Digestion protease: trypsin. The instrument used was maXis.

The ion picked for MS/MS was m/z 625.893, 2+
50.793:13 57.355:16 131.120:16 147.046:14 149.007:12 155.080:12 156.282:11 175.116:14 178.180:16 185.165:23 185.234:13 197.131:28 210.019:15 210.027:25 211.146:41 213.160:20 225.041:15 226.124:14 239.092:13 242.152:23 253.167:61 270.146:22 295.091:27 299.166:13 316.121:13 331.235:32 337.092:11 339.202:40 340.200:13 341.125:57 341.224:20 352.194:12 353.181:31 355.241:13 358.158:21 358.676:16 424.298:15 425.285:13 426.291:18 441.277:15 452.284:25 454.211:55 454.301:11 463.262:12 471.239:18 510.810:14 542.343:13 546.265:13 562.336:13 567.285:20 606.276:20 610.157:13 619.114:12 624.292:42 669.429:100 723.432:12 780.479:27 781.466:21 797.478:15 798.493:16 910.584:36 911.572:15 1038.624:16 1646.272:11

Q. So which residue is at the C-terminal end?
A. Lysine (K).

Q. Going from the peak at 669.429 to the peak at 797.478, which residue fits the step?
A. A residue mass of 128.059, that of glutamine (Q), matches the observed gap of 128.049.

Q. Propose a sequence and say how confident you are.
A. {"VLQLQPLQLAK": "99%"}

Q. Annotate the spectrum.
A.
ion	m/z
a2	185.165
b2	213.160
y3	331.235
int LQP	339.202
b3	341.224
int LQPL	452.284
b4	454.301
y6	669.429
y7	797.478
y8	910.584
y9	1038.624

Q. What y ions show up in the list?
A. y3, y6, y7, y8 and y9.